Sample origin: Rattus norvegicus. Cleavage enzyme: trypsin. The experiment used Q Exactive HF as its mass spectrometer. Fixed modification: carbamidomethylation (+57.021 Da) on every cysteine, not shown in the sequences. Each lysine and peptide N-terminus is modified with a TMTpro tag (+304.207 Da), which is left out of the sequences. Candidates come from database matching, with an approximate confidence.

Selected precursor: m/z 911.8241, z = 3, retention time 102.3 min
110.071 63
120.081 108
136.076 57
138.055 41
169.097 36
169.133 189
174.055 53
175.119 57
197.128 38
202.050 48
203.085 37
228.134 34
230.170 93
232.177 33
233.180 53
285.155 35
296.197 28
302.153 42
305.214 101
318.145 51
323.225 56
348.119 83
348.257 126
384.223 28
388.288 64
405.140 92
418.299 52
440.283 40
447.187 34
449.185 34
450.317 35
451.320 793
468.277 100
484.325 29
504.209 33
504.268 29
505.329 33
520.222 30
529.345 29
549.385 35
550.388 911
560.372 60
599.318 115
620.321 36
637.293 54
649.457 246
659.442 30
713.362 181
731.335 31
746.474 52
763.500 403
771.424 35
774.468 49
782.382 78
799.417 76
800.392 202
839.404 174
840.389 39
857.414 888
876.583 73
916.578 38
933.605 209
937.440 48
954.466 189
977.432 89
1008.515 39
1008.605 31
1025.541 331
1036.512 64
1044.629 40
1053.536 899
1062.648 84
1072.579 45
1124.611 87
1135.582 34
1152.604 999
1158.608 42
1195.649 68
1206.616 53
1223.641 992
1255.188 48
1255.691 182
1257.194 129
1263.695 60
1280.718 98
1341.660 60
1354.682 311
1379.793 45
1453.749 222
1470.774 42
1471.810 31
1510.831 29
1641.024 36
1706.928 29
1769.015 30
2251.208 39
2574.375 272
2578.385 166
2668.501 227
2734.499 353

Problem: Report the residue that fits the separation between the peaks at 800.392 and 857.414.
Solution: The step is 57.022; glycine (G) has residue mass 57.021 and matches it.

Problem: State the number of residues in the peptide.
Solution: Residue count: 19.

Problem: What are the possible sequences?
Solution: YMNSGPVVAMVW(+31.99)EGLNVVK, probable

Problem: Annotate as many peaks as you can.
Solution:
m/z 136.076: imm(Y)
m/z 169.133: int PV-CO
m/z 197.128: int PV
m/z 203.085: int AM
m/z 228.134: int LN
m/z 285.155: int GLN
m/z 296.197: int PVV
m/z 302.153: int VAM
m/z 305.214: intact tag
m/z 318.145: int VW(+31.99)
m/z 348.119: int W(+31.99)E
m/z 384.223: int GLNV
m/z 405.140: int W(+31.99)EG
m/z 440.283: a1
m/z 447.187: int VW(+31.99)E
m/z 449.185: int MVW(+31.99)
m/z 451.320: y1
m/z 468.277: b1
m/z 504.209: int VW(+31.99)EG
m/z 520.222: int AMVW(+31.99)
m/z 550.388: y2
m/z 599.318: b2
m/z 649.457: y3
m/z 713.362: b3
m/z 746.474: y4-NH3
m/z 763.500: y4
m/z 782.382: b4-H2O
m/z 800.392: b4
m/z 839.404: b5-H2O
m/z 840.389: b5-NH3
m/z 857.414: b5
m/z 876.583: y5
m/z 916.578: y6-NH3
m/z 933.605: y6
m/z 937.440: b6-NH3
m/z 954.466: b6
m/z 1025.541: a7
m/z 1036.512: b7-NH3
m/z 1044.629: y7-H2O
m/z 1053.536: b7
m/z 1062.648: y7
m/z 1124.611: a8
m/z 1135.582: b8-NH3
m/z 1152.604: b8
m/z 1195.649: a9
m/z 1206.616: b9-NH3
m/z 1223.641: b9
m/z 1263.695: y8-NH3
m/z 1280.718: y8
m/z 1354.682: b10
m/z 1379.793: y9
m/z 1453.749: b11
m/z 1510.831: y10

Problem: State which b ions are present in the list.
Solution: b1, b2, b3, b4, b5, b6, b7, b8, b9, b10 and b11.

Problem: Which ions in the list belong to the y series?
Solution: y1, y2, y3, y4, y5, y6, y7, y8, y9 and y10.

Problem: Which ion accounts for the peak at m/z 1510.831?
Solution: The m/z 1510.831 peak is y10, meaning the last 10 residues (MVWEGLNVVK), charge 1+.